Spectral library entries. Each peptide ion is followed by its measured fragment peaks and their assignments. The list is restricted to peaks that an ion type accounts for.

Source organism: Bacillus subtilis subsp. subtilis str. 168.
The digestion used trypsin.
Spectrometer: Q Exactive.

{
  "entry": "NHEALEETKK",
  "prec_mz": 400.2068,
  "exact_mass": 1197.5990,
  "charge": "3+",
  "mz": [102.056, 110.072, 129.103, 130.087, 147.114, 188.632, 212.140, 230.152, 235.084, 244.148, 252.111, 275.208, 308.668, 338.147, 364.125, 376.255, 381.153, 435.162, 452.192, 487.288, 505.299, 548.249, 565.273, 616.329, 634.339],
  "intensity": [39, 13, 100, 12, 29, 2, 4, 15, 15, 6, 28, 9, 11, 2, 4, 10, 29, 12, 64, 11, 14, 3, 14, 11, 11],
  "ion": ["imm(E)", "imm(H)", "y(1)-H2O", "y(1)-NH3", "y(1)", "y(3)(2+)", "internal-TK-H2O", "internal-TK", "b(2)-NH3", "y(4)-H2O(2+)", "b(2)", "y(2)", "y(5)-H2O(2+)", "internal-HEA", "b(3)-NH3", "y(3)", "b(3)", "b(4)-NH3", "b(4)", "y(4)-H2O", "y(4)", "b(5)-NH3", "b(5)", "y(5)-H2O", "y(5)"]
}
Match confidence: 99%